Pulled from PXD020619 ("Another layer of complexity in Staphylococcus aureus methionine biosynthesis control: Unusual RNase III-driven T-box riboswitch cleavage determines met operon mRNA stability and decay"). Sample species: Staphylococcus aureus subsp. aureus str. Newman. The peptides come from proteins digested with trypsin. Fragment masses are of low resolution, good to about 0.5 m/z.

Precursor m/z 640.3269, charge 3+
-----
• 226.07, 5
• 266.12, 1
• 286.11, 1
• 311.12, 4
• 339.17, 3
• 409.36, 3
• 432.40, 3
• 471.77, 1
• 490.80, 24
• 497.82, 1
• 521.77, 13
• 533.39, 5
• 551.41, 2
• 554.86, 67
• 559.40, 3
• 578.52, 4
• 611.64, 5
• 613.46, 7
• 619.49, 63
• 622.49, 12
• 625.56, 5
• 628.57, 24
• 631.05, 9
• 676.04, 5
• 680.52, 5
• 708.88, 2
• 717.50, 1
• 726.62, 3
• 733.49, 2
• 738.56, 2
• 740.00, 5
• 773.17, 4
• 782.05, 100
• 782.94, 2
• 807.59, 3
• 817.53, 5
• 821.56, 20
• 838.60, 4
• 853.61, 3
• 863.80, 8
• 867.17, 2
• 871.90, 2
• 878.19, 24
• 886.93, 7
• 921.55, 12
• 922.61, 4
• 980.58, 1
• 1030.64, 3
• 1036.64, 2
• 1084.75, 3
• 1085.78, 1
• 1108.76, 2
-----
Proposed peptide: [+57.0215]-EGLPLRSEYHEQYLK
Match confidence: 65%
Close rivals: E[+57.0215]GLPLRSEYHEQYLK (20%)
The site of the modification is ambiguous.
Protein: 5-methyltetrahydropteroyltriglutamate--homocysteine methyltransferase (metE, A6QE38)
Protein positions: 594-608
Taxon: Staphylococcus aureus
Fragment matches, assuming the first: 782.05 [y12++], 554.86 [y8++], 490.80 [y7++], 878.19 [b14-H2O++], 821.56 [b13-H2O++], 521.77 [y12+++], 921.55 [b8-H2O], 886.93 [b14++], 817.53 [y6], 226.07 [b2-H2O], 533.39 [y4-H2O], 680.52 [y5], 922.61 [b8-H2O 13C], 838.60 [y13++], 339.17 [b3-H2O], 409.36 [y6++], 551.41 [y4], 867.17 [y14++], 733.49 [y11++], 980.58 [y7]